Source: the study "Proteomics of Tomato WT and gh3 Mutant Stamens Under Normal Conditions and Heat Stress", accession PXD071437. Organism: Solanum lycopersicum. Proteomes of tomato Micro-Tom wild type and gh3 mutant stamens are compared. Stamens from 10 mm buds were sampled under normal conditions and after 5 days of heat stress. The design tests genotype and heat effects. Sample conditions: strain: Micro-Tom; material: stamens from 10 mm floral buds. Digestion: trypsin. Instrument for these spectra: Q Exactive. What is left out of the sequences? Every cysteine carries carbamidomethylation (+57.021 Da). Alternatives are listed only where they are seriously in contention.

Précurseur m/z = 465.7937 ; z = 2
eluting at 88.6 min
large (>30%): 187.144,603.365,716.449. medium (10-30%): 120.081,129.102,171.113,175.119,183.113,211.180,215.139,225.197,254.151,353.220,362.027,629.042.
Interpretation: TLIMALLR (90%)
Modified residues: none
Backbone bonds with an ion: 3 of 7
Protein: AAA+ ATPase domain-containing protein (LOC101253010, A0A3Q7EC99)
Location: 49-56
Species: Solanum lycopersicum
Measured neutral mass: 929.573 Da
Order taken from the database: T1-L2, M4-L7
Labelled peaks:
y1: 175.119
a2: 187.144
b2: 215.139
y5: 603.365
y6: 716.449